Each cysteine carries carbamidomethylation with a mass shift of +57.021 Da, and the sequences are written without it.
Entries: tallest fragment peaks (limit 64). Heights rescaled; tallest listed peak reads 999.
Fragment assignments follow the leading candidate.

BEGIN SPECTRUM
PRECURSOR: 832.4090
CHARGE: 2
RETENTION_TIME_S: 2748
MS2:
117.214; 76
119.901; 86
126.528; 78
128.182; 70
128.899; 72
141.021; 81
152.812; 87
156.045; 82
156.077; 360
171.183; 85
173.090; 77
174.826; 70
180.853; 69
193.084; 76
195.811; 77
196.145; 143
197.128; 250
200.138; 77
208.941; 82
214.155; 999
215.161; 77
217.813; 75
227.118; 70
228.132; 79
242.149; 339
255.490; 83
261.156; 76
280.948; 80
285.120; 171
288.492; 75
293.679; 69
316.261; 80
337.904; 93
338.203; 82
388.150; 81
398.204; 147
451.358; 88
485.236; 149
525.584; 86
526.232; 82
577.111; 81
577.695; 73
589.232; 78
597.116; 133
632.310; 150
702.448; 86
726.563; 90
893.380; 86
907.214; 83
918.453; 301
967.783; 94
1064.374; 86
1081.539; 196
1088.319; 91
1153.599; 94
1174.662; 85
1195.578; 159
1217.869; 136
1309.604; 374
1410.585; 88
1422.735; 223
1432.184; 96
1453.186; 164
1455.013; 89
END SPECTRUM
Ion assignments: 156.077 is y1 | 285.120 is y2 | 398.204 is y3 | 485.236 is y4 | 632.310 is y5 | 242.149 is b2 | 214.155 is a2 | 215.161 is a2 13C
Best hit: QILNNYSAQFSLEH 99%
Precursor mass error: +2.0 ppm | Bond coverage: 6 of 13 | Protein match: Nesprin-2 (SYNE2, Q8WXH0) | Position in protein: 4010-4023 | Protein's organism: Homo sapiens | Measured neutral mass: 1662.803 Da

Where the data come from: Derived from Homo sapiens. Fragmented using HCD.